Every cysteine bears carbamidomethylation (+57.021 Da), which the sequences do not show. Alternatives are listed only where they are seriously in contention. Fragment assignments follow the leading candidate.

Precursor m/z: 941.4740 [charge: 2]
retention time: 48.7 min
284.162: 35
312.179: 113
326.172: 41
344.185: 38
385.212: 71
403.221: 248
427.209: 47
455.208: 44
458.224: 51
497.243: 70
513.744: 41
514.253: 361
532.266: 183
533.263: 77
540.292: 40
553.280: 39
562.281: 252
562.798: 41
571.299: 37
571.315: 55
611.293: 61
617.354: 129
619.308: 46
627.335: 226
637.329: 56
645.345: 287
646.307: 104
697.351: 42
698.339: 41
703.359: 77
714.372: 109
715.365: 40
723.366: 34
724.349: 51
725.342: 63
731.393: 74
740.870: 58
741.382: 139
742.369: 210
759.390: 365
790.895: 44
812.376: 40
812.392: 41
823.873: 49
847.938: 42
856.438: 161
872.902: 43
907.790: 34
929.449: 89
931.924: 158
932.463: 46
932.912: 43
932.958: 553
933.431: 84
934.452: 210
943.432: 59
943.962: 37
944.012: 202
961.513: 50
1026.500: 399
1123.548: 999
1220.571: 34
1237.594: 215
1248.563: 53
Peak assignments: 312.179 y2, 427.209 y3, 540.292 y4, 703.359 y5, 929.449 y7, 1026.500 y8, 513.744 y8++, 1123.548 y9, 562.281 y9++, 1237.594 y10, 619.308 y10++, 790.895 y13++, 403.221 b4, 532.266 b5, 645.345 b6, 759.390 b7, 856.438 b8, 553.280 y9-H2O++, 1220.571 y10-NH3, 284.162 b3-H2O, 385.212 b4-H2O, 514.253 b5-H2O, 627.335 b6-H2O, 741.382 b7-H2O, 742.369 b7-NH3, 617.354 a6, 731.393 a7, 932.463 precursor-H2O++, 932.958 precursor-NH3++, 326.172 LTE-H2O internal, 344.185 LTE internal, 458.224 TELN internal
Matches:
1. STLTELNPPPEYIDHR (firm, 99%)
Mods: none; Precursor mass error: +3.5 ppm; Matched intensity: 73%; Bond coverage: 11 of 15; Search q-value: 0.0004

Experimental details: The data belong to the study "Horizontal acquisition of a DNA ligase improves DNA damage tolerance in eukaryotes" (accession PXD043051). The origin of the sample is Adineta vaga. Experimental condition: material: whole animal soluble protein extract. The digesting enzyme was trypsin. Instrument | timsTOF Pro.